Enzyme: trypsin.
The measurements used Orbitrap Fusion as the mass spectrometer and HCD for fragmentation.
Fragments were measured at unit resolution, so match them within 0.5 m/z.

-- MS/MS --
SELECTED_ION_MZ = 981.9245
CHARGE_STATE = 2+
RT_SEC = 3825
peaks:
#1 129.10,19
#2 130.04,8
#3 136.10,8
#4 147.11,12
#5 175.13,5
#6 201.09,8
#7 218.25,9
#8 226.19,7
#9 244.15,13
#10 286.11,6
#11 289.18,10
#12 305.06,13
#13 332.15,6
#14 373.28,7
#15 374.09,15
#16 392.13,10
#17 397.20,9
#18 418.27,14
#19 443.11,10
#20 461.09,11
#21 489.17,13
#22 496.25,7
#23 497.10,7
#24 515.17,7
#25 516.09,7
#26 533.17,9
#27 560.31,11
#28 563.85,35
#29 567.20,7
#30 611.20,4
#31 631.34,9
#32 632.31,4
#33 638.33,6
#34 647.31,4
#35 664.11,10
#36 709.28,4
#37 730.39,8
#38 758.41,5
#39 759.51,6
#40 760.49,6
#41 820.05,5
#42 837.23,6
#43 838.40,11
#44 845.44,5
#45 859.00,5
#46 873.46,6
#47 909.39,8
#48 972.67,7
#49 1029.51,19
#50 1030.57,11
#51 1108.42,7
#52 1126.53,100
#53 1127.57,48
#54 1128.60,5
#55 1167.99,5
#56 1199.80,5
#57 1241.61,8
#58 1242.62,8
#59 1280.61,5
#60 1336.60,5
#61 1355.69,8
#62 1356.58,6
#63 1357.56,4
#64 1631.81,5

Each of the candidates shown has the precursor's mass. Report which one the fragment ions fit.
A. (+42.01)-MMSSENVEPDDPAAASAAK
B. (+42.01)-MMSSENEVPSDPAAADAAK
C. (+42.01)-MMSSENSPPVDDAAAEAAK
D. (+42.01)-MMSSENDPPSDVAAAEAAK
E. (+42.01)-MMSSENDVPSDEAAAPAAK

Chosen: D ((+42.01)-MMSSENDPPSDVAAAEAAK). Matched b and y ions stand at 7 for A, 7 for B, 11 for C, 18 for D and 10 for E.

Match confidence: 0.99
Assignments: {"y12": 1126.53, "y12 iso1": 1127.57, "y12^2": 563.85, "y11": 1029.51, "y1-18": 129.10, "b3-18": 374.09, "y4": 418.27, "y5": 489.17, "b2": 305.06, "y1": 147.11, "b4-18": 461.09, "y11 iso1": 1030.57, "y6": 560.31, "y3": 289.18, "b3": 392.13, "y7": 631.34, "y2": 218.25, "y8": 730.39, "y13": 1241.61, "y2-17": 201.09, "y14": 1355.69, "y11^2": 515.17, "y14 iso1": 1356.58, "b7": 837.23, "y9": 845.44, "y7 iso1": 632.31}